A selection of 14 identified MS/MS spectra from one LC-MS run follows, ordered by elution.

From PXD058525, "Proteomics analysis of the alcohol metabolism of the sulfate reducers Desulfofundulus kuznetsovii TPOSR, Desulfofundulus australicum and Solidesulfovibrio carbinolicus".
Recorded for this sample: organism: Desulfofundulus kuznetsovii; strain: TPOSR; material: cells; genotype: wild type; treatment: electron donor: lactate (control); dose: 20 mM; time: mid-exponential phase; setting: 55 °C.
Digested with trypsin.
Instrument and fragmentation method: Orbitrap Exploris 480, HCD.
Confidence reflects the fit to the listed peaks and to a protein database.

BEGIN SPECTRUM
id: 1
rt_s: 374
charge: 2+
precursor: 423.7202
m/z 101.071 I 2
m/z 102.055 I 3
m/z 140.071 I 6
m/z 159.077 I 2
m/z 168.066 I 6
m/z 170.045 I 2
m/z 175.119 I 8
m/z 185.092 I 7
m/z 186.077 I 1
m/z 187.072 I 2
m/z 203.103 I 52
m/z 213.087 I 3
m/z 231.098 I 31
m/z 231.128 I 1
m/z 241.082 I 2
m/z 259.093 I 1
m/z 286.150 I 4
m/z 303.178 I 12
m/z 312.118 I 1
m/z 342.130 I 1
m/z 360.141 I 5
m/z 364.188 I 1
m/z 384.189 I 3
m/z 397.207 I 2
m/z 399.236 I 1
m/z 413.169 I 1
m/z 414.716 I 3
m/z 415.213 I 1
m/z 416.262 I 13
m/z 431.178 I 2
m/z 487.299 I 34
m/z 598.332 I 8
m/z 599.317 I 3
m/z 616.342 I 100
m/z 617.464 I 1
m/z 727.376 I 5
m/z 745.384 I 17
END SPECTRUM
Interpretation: TEEAIQR (prob. 0.98)
Modifications: none; Elemental formula: C34H59N11O14; Theoretical neutral mass: 845.4243 Da; Precursor mass error: +1.8 ppm; Precursor neutral mass: 845.426 Da
Identified fragments: [(175.119, "y1"), (303.178, "y2"), (416.262, "y3"), (487.299, "y4"), (616.342, "y5"), (745.384, "y6"), (231.098, "b2"), (360.141, "b3"), (431.178, "b4"), (286.150, "y2-NH3"), (399.236, "y3-NH3"), (598.332, "y5-H2O"), (599.317, "y5-NH3"), (727.376, "y6-H2O"), (364.188, "y6-H2O^2+"), (213.087, "b2-H2O"), (342.130, "b3-H2O"), (413.169, "b4-H2O"), (203.103, "a2"), (414.716, "p-H2O^2+"), (241.082, "EE-H2O internal"), (259.093, "EE internal"), (101.071, "immonium Q"), (102.055, "immonium E")]

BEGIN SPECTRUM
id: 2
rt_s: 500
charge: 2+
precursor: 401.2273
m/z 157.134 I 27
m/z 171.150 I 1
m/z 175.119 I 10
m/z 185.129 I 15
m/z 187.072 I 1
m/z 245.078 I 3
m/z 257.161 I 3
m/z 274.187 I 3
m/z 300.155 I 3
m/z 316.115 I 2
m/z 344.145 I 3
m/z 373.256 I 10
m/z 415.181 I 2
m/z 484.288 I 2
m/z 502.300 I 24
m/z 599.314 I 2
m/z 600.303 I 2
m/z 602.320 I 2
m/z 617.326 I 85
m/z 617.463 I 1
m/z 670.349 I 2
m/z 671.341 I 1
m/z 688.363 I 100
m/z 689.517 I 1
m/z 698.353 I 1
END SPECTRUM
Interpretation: IADEVVR (prob. 0.98)
Modifications: none; Elemental formula: C34H60N10O12; Theoretical neutral mass: 800.4392 Da; Precursor mass error: +1.0 ppm; Precursor neutral mass: 800.440 Da
Identified fragments: [(175.119, "y1"), (274.187, "y2"), (373.256, "y3"), (502.300, "y4"), (617.326, "y5"), (688.363, "y6"), (185.129, "b2"), (300.155, "b3"), (257.161, "y2-NH3"), (484.288, "y4-H2O"), (599.314, "y5-H2O"), (600.303, "y5-NH3"), (670.349, "y6-H2O"), (671.341, "y6-NH3"), (157.134, "a2"), (187.072, "AD internal"), (245.078, "DE internal"), (316.115, "ADE internal"), (344.145, "DEV internal"), (415.181, "ADEV internal")]

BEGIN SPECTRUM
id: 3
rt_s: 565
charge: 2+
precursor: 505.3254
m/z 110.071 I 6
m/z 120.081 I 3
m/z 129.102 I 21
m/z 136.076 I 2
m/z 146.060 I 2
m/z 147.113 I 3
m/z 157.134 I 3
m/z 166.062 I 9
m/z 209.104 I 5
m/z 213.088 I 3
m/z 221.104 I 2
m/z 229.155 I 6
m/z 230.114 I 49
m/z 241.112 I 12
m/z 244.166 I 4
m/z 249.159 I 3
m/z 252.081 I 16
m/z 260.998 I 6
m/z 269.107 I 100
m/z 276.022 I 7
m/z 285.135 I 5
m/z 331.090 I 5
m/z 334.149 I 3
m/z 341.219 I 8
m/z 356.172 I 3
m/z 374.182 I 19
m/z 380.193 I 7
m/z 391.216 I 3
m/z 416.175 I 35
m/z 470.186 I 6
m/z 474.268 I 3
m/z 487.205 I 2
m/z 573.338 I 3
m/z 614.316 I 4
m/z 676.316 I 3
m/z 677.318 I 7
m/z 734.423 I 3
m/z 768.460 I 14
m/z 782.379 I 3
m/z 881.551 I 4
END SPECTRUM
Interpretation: KLLASGVPPK (prob. 0.85) / another sequence or form (prob. 0.15)
Modifications: none; Elemental formula: C47H84N12O12; Theoretical neutral mass: 1008.6332 Da; Precursor mass error: +3.0 ppm; Precursor neutral mass: 1008.636 Da
Identified fragments: [(147.113, "y1"), (244.166, "y2"), (341.219, "y3"), (249.159, "y5^2+"), (768.460, "y8"), (881.551, "y9"), (129.102, "y1-H2O")]

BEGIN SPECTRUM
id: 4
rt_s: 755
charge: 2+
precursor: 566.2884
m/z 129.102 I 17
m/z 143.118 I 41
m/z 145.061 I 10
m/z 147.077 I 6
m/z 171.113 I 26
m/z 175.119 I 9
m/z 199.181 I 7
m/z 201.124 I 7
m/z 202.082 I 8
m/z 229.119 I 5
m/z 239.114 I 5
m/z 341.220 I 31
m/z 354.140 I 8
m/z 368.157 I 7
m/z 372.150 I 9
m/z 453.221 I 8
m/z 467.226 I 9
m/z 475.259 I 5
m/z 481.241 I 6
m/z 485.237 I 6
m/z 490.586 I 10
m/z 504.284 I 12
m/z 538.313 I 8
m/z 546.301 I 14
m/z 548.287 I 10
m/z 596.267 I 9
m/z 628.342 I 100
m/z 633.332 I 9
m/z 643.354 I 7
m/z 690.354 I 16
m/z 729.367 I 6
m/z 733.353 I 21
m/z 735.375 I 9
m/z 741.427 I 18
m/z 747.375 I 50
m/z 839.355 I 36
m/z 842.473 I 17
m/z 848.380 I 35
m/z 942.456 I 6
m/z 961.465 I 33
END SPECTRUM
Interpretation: AVLDGGDYPPK (prob. 0.90)
Modifications: none; Elemental formula: C51H78N12O17; Theoretical neutral mass: 1130.5608 Da; Precursor mass error: +1.3 ppm; Precursor neutral mass: 1130.562 Da
Identified fragments: [(341.220, "y3"), (504.284, "y4"), (733.353, "y7"), (848.380, "y8"), (961.465, "y9"), (481.241, "y9^2+"), (171.113, "b2"), (129.102, "y1-H2O"), (143.118, "a2")]

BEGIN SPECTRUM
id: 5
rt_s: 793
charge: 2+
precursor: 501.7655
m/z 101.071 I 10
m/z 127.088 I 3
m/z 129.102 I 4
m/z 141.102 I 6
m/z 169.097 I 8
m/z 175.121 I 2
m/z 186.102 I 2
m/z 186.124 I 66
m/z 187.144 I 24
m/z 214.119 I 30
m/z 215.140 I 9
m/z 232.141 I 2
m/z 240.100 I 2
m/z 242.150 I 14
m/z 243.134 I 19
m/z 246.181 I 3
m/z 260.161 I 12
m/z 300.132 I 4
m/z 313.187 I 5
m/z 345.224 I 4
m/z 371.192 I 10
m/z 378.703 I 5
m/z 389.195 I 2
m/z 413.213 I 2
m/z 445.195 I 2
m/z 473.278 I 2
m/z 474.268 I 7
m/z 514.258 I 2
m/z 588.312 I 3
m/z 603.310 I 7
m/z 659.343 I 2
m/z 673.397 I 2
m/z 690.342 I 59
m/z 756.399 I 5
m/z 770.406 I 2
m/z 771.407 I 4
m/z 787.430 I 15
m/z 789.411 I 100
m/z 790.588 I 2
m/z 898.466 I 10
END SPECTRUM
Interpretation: NVVSEEIGR (prob. 0.98)
Modifications: none; Elemental formula: C41H71N13O16; Theoretical neutral mass: 1001.5142 Da; Precursor mass error: +2.3 ppm; Precursor neutral mass: 1001.516 Da
Identified fragments: [(175.121, "y1"), (232.141, "y2"), (345.224, "y3"), (474.268, "y4"), (603.310, "y5"), (690.342, "y6"), (789.411, "y7"), (214.119, "b2"), (313.187, "b3"), (771.407, "y7-H2O"), (186.124, "a2"), (215.140, "EI-CO internal"), (243.134, "EI internal"), (445.195, "VSEE internal")]

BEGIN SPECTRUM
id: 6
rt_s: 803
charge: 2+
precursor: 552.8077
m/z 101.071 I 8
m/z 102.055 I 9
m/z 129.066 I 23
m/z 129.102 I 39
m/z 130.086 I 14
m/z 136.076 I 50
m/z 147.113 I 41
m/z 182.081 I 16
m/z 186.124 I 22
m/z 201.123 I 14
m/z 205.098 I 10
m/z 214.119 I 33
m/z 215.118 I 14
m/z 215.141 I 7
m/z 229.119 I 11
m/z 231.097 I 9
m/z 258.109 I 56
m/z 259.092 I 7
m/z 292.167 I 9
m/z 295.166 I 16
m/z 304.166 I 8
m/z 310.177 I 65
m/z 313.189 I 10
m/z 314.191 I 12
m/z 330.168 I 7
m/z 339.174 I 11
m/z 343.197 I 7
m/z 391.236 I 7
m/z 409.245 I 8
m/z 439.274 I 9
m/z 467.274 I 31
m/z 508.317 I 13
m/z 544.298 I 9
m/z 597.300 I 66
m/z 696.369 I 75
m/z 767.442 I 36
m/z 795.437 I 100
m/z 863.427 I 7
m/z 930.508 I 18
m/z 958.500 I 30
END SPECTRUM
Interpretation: RDLPDVVYK (prob. 0.85) / another sequence or form (prob. 0.15)
Modifications: none; Elemental formula: C50H81N13O15; Theoretical neutral mass: 1103.5975 Da; Precursor mass error: +3.0 ppm; Precursor neutral mass: 1103.601 Da
Identified fragments: [(147.113, "y1"), (310.177, "y2"), (409.245, "y3"), (508.317, "y4"), (597.300, "b5"), (696.369, "b6"), (795.437, "b7"), (958.500, "b8"), (129.102, "y1-H2O"), (130.086, "y1-NH3"), (292.167, "y2-H2O"), (391.236, "y3-H2O"), (767.442, "a7"), (930.508, "a8"), (544.298, "p-NH3^2+"), (201.123, "DL-CO internal"), (229.119, "DL internal"), (136.076, "immonium Y")]

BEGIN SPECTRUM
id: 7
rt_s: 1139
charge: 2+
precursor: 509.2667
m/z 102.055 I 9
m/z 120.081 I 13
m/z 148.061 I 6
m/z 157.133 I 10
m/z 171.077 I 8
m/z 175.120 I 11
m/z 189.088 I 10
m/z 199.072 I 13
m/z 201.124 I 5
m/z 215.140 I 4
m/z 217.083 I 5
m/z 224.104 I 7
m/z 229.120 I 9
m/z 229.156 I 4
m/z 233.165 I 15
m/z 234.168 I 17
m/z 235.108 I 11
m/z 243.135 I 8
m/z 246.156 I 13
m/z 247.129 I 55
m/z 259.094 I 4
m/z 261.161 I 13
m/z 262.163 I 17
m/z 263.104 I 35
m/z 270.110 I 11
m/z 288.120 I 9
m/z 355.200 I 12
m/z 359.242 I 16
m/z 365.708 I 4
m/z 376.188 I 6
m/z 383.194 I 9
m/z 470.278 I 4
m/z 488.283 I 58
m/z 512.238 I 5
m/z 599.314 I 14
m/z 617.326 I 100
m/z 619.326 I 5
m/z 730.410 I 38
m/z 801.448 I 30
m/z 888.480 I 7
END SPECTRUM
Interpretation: ESALEEIAR (prob. 0.99)
Modifications: none; Elemental formula: C42H72N12O17; Theoretical neutral mass: 1016.5138 Da; Precursor mass error: +4.9 ppm; Precursor neutral mass: 1016.519 Da
Identified fragments: [(175.120, "y1"), (246.156, "y2"), (359.242, "y3"), (488.283, "y4"), (617.326, "y5"), (730.410, "y6"), (365.708, "y6^2+"), (801.448, "y7"), (888.480, "y8"), (217.083, "b2"), (288.120, "b3"), (470.278, "y4-H2O"), (599.314, "y5-H2O"), (199.072, "b2-H2O"), (270.110, "b3-H2O"), (383.194, "b4-H2O"), (512.238, "b5-H2O"), (102.055, "a1"), (189.088, "a2"), (215.140, "LE-CO internal"), (243.135, "LE internal"), (259.094, "EE internal")]

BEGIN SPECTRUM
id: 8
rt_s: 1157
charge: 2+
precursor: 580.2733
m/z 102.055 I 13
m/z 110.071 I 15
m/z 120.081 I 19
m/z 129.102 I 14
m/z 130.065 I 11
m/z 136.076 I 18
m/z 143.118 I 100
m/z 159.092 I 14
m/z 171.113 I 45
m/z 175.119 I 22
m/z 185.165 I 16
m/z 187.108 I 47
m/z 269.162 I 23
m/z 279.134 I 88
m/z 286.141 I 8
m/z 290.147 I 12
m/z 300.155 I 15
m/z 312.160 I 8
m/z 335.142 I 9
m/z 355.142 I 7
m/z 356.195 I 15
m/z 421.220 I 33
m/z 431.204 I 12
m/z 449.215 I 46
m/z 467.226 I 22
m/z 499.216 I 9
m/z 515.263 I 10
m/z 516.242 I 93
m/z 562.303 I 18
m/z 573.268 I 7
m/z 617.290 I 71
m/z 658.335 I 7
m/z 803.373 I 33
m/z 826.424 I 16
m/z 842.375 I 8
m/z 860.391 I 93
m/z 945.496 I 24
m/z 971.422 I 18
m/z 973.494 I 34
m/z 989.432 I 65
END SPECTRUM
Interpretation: GIEGWTPEDR (prob. 0.99)
Modifications: none; Elemental formula: C50H74N14O18; Theoretical neutral mass: 1158.5306 Da; Precursor mass error: +1.3 ppm; Precursor neutral mass: 1158.532 Da
Identified fragments: [(175.119, "y1"), (290.147, "y2"), (516.242, "y4"), (617.290, "y5"), (803.373, "y6"), (860.391, "y7"), (989.432, "y8"), (171.113, "b2"), (300.155, "b3"), (499.216, "y4-NH3"), (842.375, "y7-H2O"), (971.422, "y8-H2O"), (143.118, "a2"), (102.055, "immonium E"), (159.092, "immonium W")]

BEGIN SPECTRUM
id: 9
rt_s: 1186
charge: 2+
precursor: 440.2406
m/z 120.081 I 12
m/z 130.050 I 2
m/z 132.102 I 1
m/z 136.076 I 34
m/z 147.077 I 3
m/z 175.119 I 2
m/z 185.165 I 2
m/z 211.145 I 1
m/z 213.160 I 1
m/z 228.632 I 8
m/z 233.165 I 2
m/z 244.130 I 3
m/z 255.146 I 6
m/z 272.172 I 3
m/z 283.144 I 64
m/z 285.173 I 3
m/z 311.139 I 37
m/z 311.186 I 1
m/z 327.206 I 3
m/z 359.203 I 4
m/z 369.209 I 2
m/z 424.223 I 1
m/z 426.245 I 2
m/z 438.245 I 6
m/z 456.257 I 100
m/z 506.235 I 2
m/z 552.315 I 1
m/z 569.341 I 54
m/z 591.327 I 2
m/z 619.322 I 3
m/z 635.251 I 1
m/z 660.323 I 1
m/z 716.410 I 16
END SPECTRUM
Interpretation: YFLPSPR (prob. 0.95)
Modifications: none; Elemental formula: C43H62N10O10; Theoretical neutral mass: 878.4650 Da; Precursor mass error: +1.8 ppm; Precursor neutral mass: 878.467 Da
Identified fragments: [(175.119, "y1"), (272.172, "y2"), (359.203, "y3"), (456.257, "y4"), (228.632, "y4^2+"), (569.341, "y5"), (285.173, "y5^2+"), (716.410, "y6"), (311.139, "b2"), (424.223, "b3"), (255.146, "y2-NH3"), (438.245, "y4-H2O"), (552.315, "y5-NH3"), (283.144, "a2"), (211.145, "LP internal"), (120.081, "immonium F"), (136.076, "immonium Y")]

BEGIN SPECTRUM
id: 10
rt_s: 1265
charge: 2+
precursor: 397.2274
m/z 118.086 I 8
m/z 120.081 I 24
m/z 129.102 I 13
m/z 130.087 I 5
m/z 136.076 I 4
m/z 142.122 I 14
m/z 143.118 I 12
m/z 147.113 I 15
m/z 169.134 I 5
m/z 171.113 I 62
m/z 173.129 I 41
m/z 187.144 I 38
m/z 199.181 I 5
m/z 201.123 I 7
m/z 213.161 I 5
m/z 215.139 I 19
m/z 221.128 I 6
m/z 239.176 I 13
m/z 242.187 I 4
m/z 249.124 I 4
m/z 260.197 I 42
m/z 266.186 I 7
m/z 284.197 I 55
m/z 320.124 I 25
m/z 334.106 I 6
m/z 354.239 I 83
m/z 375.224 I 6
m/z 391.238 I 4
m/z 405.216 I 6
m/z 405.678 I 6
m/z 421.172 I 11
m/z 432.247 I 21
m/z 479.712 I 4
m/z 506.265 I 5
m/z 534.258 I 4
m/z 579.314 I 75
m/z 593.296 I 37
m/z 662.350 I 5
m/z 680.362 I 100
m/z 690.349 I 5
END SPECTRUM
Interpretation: ITFGDLK (prob. 0.95)
Modifications: none; Elemental formula: C37H60N8O11; Theoretical neutral mass: 792.4382 Da; Precursor mass error: +2.6 ppm; Precursor neutral mass: 792.440 Da
Identified fragments: [(147.113, "y1"), (260.197, "y2"), (375.224, "y3"), (432.247, "y4"), (579.314, "y5"), (680.362, "y6"), (215.139, "b2"), (534.258, "b5"), (129.102, "y1-H2O"), (130.087, "y1-NH3"), (242.187, "y2-H2O"), (662.350, "y6-H2O"), (187.144, "a2"), (506.265, "a5"), (221.128, "TF-CO internal"), (249.124, "TF internal"), (320.124, "FGD internal"), (421.172, "TFGD internal"), (120.081, "immonium F")]

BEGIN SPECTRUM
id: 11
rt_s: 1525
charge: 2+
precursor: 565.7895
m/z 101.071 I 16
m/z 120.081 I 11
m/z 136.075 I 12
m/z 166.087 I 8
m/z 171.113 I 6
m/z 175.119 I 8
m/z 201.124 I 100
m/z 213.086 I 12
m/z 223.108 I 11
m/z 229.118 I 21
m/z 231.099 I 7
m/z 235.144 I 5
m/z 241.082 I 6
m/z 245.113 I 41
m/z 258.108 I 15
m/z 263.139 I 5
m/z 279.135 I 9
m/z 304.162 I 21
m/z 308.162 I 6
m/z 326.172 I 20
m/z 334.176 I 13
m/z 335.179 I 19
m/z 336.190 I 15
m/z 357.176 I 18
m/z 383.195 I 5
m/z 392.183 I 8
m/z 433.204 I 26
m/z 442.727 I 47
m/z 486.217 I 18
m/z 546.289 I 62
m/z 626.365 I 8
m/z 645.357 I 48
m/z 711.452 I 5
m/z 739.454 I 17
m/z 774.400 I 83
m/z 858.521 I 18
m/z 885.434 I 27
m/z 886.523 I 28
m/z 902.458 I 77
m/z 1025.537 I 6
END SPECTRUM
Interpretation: DIQEVLEER (prob. 0.99)
Modifications: none; Elemental formula: C47H79N13O19; Theoretical neutral mass: 1129.5615 Da; Precursor mass error: +2.6 ppm; Precursor neutral mass: 1129.564 Da
Identified fragments: [(175.119, "y1"), (304.162, "y2"), (433.204, "y3"), (546.289, "y4"), (645.357, "y5"), (774.400, "y6"), (902.458, "y7"), (229.118, "b2"), (357.176, "b3"), (486.217, "b4"), (885.434, "y7-NH3"), (442.727, "y7-H2O^2+"), (201.124, "a2"), (258.108, "QE internal"), (101.071, "immonium Q")]

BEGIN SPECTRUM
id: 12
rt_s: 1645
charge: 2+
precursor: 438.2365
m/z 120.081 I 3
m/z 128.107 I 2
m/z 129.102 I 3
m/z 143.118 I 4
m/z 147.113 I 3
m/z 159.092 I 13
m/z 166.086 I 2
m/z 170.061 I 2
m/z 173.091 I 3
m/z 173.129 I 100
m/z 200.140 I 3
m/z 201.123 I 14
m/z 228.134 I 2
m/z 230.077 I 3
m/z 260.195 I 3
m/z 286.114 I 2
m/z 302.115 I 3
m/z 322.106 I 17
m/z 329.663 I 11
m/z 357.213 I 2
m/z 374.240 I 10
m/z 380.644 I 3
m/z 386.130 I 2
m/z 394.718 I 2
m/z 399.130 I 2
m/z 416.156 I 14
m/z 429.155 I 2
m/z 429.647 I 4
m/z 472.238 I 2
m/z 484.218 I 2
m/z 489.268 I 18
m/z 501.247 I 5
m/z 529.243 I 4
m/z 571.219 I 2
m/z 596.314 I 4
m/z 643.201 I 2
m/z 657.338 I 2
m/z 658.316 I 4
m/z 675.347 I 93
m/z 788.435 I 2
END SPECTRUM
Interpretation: SLWDNLK (prob. 0.95)
Modifications: none; Elemental formula: C40H62N10O12; Theoretical neutral mass: 874.4549 Da; Precursor mass error: +4.1 ppm; Precursor neutral mass: 874.458 Da
Identified fragments: [(147.113, "y1"), (260.195, "y2"), (374.240, "y3"), (489.268, "y4"), (675.347, "y5"), (788.435, "y6"), (394.718, "y6^2+"), (201.123, "b2"), (129.102, "y1-H2O"), (357.213, "y3-NH3"), (472.238, "y4-NH3"), (657.338, "y5-H2O"), (658.316, "y5-NH3"), (329.663, "y5-NH3^2+"), (484.218, "b4-H2O"), (173.129, "a2"), (200.140, "NL-CO internal"), (228.134, "NL internal"), (230.077, "DN internal"), (302.115, "WD internal"), (416.156, "WDN internal"), (529.243, "LWDN internal"), (159.092, "immonium W")]

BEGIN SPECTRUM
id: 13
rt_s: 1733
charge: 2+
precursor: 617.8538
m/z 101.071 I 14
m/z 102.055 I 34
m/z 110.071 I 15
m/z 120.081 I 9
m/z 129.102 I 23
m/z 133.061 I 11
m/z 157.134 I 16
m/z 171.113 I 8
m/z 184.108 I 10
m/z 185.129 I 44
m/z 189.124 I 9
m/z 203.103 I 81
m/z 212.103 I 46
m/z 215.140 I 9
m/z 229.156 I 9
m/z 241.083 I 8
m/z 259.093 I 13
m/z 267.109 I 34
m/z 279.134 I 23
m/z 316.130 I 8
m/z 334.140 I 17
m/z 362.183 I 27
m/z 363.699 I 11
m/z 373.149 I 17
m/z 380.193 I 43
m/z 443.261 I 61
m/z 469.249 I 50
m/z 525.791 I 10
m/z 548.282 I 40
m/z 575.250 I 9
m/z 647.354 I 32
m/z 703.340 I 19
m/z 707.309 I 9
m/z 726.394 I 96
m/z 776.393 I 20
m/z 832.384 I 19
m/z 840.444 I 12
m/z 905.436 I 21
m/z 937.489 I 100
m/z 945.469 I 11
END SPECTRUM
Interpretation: ALIPNPWPGAAK (prob. 0.90)
Modifications: none; Elemental formula: C59H91N15O14; Theoretical neutral mass: 1233.6870 Da; Precursor mass error: +4.9 ppm; Precursor neutral mass: 1233.693 Da
Identified fragments: [(443.261, "y5"), (726.394, "y7"), (363.699, "y7^2+"), (840.444, "y8"), (937.489, "y9"), (469.249, "y9^2+"), (525.791, "y10^2+"), (185.129, "b2"), (129.102, "y1-H2O"), (157.134, "a2")]

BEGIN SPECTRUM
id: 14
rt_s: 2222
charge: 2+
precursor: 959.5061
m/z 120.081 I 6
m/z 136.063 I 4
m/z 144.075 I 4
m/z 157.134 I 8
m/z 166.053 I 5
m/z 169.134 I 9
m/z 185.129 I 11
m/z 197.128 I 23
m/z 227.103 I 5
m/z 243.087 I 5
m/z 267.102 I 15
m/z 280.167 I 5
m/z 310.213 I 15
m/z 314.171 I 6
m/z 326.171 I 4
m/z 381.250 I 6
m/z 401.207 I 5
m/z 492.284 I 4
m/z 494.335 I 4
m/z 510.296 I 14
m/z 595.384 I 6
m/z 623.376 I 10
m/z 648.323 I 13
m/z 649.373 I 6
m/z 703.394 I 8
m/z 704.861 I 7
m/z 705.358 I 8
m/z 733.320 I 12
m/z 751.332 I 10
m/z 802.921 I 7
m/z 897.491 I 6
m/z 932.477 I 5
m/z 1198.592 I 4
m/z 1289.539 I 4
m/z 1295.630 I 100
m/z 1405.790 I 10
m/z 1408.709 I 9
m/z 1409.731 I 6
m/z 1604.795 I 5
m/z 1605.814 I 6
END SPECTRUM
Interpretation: ALEPVIPGEDTFPYTIR (prob. 0.90)
Modifications: none; Elemental formula: C89H136N20O27; Theoretical neutral mass: 1916.9884 Da; Precursor mass error: +4.8 ppm; Precursor neutral mass: 1916.998 Da
Identified fragments: [(649.373, "y5"), (897.491, "y7"), (1198.592, "y10"), (1295.630, "y11"), (648.323, "y11^2+"), (1408.709, "y12"), (704.861, "y12^2+"), (802.921, "y14^2+"), (185.129, "b2"), (314.171, "b3"), (510.296, "b5"), (623.376, "b6"), (492.284, "b5-H2O"), (157.134, "a2"), (595.384, "a6"), (169.134, "PV-CO internal"), (197.128, "PV internal"), (227.103, "EP internal"), (310.213, "PVI internal"), (326.171, "EPV internal"), (120.081, "immonium F"), (705.358, "y12^2+ M+1")]